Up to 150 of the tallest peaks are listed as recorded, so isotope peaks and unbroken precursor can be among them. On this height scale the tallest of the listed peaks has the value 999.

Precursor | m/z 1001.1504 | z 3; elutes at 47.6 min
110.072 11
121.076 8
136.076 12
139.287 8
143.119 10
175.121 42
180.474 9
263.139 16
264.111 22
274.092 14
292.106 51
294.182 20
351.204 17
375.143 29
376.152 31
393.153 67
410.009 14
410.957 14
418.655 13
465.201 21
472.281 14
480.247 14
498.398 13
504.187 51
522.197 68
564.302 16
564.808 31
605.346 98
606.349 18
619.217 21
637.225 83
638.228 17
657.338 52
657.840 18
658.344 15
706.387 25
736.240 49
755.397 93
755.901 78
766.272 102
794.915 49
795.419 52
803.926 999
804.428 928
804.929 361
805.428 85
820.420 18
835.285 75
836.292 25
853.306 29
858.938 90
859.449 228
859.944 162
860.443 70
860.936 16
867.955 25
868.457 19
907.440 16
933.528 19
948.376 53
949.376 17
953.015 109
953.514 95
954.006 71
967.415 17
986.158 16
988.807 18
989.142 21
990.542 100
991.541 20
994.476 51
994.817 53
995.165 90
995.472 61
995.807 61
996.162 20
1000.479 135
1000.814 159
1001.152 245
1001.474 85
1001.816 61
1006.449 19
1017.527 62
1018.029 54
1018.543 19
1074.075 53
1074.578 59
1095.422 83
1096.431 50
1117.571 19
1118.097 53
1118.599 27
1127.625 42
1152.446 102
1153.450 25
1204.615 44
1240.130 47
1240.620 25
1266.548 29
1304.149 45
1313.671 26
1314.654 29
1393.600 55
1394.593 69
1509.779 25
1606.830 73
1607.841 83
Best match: [Acetyl]-NHTEDESLEGIQPPVGEHGLNTPFSVR
Conf.: 99%
PTMs: acetylation on the N-terminus
Molecular formula: C129H197N37O46
Theoretical neutral mass: 3000.4213 Da
Mass error: +2.7 ppm
Matched intensity: 67%
Backbone bonds with an ion: 16 of 26
Measured neutral mass: 3000.429 Da
Annotation: y1 175.12, y5 605.35, y6 706.39, y7 820.42, y8 933.53, y9 990.54, y10++ 564.30, y12 1313.67, y12++ 657.34, y14 1509.78, y14++ 755.40, y15 1606.83, y15++ 803.93, y16++ 867.96, y18++ 953.02, y19++ 1017.53, y20++ 1074.08, y21++ 1117.57, y24++ 1304.15, b18++ 1006.45, y15-H2O++ 794.92, y15-NH3++ 795.42, y16-H2O++ 858.94, y16-NH3++ 859.45, p-H2O+++ 995.17, p-NH3+++ 995.47, p+++ 1001.15, internal PPV 294.18, internal PPVG 351.20, internal PPVGE 480.25, immonium H 110.07, y5 iso1 606.35, y12++ iso1 657.84, y12++ iso2 658.34, y14++ iso1 755.90, y15++ iso1 804.43, y15++ iso2 804.93, y15++ iso3 805.43, y16-NH3++ iso1 859.94, y16-NH3++ iso2 860.44, y16++ iso1 868.46, y18++ iso1 953.51, y9 iso1 991.54, p-NH3+++ iso1 995.81, y19++ iso1 1018.03, y20++ iso1 1074.58, y15 iso1 1607.84

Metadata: Origin (species): Homo sapiens. Proteolysis was carried out with trypsin. Fragmentation: HCD.